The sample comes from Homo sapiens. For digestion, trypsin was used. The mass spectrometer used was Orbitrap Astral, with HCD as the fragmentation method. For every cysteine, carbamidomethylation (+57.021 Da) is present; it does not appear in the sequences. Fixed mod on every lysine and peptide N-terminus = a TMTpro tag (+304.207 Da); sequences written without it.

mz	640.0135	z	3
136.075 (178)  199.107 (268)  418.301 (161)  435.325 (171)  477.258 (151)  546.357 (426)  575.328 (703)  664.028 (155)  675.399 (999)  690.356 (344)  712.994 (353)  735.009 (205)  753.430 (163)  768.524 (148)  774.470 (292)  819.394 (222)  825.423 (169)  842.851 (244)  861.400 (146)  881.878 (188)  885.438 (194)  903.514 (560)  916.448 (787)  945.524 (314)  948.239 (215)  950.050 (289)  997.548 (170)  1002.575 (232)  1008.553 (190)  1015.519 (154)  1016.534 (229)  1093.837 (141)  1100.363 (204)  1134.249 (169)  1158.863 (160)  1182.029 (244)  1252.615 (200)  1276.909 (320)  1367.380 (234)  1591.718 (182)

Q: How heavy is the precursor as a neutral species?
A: Take the m/z, subtract 1.00728, multiply what remains by 3, and you get 1917.019 Da.

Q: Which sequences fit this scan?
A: {"LQEVEVPEDFGPVR": 0.99}

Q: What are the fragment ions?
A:
418.301 → b(1)
546.357 → b(2)
575.328 → y(5)
675.399 → b(3)
690.356 → y(6)
774.470 → b(4)
819.394 → y(7)
903.514 → b(5)
916.448 → y(8)
1002.575 → b(6)
1015.519 → y(9)